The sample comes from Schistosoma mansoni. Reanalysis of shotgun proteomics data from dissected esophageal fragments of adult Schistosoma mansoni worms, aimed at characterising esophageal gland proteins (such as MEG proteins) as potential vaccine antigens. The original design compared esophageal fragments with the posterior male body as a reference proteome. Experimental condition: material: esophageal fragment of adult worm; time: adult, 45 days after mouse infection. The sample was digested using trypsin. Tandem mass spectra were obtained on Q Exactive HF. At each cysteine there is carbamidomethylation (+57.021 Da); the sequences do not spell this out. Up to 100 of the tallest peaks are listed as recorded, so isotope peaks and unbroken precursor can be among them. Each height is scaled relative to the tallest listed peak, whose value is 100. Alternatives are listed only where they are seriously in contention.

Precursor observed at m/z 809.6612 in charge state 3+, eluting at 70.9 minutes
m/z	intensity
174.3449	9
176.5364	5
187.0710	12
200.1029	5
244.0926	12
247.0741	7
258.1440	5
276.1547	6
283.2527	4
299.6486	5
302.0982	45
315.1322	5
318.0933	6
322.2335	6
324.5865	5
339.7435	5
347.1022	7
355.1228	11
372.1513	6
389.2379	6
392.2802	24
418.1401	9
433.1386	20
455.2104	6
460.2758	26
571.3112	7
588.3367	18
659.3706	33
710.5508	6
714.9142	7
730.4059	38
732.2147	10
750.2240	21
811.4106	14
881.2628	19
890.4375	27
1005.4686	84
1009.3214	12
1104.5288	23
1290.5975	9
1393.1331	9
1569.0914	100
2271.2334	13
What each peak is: b2 (187.07) | int AQ (200.10) | int QD (244.09) | int DM (247.07) | y2-H2O (258.14) | y2 (276.15) | b3 (302.10) | int SDD (318.09) | int DCA (347.10) | int QQD (372.15) | y3 (389.24) | int DCAA (418.14) | b4 (433.14) | y4 (460.28) | y5-NH3 (571.31) | y5 (588.34) | y6 (659.37) | y7 (730.41) | b7-H2O (732.21) | b7 (750.22) | b8 (881.26) | y8 (890.44) | y9 (1005.47) | b9 (1009.32) | y10 (1104.53) | y12 (1290.60)
Proposed sequence: N[Deamidated]ADMSDDMQQDAVDCAAQALEK, probability 98%
Formula: C94H151N27O42S3
Calculated monoisotopic mass: 2425.9672 Da
Precursor mass error: -2.2 ppm
Matched intensity: 67%
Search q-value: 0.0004
Neutral mass: 2425.962 Da